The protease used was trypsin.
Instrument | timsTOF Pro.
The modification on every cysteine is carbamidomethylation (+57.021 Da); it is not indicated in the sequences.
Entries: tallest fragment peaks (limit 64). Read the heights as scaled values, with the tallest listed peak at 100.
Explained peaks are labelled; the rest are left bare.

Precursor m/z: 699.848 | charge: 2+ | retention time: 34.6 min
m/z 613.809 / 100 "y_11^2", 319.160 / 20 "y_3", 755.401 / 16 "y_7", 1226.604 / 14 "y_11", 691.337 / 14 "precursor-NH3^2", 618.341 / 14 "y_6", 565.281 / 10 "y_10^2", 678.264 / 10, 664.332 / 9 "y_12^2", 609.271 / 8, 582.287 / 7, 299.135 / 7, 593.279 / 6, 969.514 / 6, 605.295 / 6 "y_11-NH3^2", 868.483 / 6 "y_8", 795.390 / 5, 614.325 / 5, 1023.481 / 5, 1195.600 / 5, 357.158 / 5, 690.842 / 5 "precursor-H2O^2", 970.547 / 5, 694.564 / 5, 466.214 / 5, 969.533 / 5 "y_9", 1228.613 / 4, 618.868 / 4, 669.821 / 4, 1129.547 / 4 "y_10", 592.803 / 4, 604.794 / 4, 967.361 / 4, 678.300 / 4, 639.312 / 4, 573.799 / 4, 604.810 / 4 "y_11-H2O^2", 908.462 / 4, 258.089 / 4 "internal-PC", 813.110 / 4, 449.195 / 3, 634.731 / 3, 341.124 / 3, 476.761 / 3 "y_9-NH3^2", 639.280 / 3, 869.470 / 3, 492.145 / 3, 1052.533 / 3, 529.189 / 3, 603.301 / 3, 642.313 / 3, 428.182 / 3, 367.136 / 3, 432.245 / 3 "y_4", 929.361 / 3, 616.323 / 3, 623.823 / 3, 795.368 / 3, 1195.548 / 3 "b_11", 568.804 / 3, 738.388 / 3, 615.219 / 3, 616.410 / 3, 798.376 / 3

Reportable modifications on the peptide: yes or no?
The answer is no.

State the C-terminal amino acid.
It is lysine (K).

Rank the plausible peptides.
ATPCTLHSVIDGK
Probability correct: 99%

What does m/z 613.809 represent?
The m/z 613.809 peak is y_11^2, meaning the last 11 residues (PCTLHSVIDGK), charge 2+.

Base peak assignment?
The signal at m/z 613.809 is annotated y_11^2: the last 11 residues (PCTLHSVIDGK), charge 2+.

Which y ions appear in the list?
y3, y4, y6, y7, y8, y9, y10, y11 and y12.

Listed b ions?
b11.